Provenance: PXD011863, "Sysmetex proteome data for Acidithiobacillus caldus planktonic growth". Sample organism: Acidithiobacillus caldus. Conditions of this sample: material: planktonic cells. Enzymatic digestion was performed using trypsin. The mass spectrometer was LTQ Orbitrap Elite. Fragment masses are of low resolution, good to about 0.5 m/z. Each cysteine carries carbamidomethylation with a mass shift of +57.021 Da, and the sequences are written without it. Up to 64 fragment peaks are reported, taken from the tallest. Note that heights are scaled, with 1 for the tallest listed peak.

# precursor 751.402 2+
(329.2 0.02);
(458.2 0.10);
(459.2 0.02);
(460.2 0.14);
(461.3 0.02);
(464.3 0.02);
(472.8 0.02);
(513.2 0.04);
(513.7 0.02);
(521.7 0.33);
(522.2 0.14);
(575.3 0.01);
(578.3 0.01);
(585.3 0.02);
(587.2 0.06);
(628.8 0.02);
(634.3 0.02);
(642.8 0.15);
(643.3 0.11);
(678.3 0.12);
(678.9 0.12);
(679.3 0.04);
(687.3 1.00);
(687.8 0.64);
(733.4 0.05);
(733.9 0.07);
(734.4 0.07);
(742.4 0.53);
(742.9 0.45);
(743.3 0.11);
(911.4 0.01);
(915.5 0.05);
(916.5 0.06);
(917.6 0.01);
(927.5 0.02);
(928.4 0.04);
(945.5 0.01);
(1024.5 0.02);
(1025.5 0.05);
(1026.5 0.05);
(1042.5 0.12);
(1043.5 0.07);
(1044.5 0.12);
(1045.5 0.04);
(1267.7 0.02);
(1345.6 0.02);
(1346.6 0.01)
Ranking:
#1 RTAEERLADLEAK [firm, 99%]
Chemical formula: C62H108N20O23
Theoretical neutral mass: 1500.7896 Da
Explained intensity: 39%
Cleavages seen: 7 of 12
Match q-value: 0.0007
Measured neutral mass: 1500.789 Da
Order not fixed by the main ion series: T2-E4, R6-A8, L10-E11
Peak assignments: 460.2: y4 | 575.3: y5 | 915.5: y8 | 1044.5: y9 | 1345.6: y12 | 458.2: b4 | 587.2: b5 | 927.5: b8 | 1042.5: b9 | 521.7: b9^2 | 642.8: b11^2 | 678.3: b12^2 | 1024.5: b9-H2O | 1025.5: b9-NH3 | 1267.7: b11-NH3 | 742.4: parent-H2O^2 | 459.2: b4 M+1 | 461.3: y4 M+1 | 1043.5: b9 M+1 | 1045.5: y9 M+1 | 1346.6: y12 M+1